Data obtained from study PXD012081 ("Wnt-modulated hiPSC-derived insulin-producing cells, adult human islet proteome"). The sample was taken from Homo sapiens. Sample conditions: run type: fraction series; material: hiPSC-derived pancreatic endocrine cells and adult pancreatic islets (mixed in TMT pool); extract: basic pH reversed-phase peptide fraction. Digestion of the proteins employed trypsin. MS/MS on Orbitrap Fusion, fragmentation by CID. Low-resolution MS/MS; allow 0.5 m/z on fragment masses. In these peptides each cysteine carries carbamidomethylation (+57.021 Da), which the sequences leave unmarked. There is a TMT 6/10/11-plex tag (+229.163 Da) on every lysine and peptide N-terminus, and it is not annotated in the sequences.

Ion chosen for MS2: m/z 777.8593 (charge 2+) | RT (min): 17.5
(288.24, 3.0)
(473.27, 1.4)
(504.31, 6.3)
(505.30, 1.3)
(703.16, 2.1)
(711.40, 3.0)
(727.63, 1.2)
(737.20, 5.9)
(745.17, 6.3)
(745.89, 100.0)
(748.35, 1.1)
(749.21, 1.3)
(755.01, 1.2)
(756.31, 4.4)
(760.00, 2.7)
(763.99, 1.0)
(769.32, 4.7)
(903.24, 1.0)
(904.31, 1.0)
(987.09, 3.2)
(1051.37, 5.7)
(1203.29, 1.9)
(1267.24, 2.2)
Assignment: NEM(+15.99)QGMDSELR (prob. 0.75) / NEMQGM(+15.99)DSELR (prob. 0.10)
Protein: Endoribonuclease Dicer (DICER1, Q9UPY3); Residues: 1780-1790; Observed mass: 1553.704 Da
Fragment assignments, taking the likeliest candidate: 288.24 -> y(2), 504.31 -> y(4), 473.27 -> b(2), 748.35 -> b(4), 1051.37 -> b(7), 505.30 -> y(4) isotope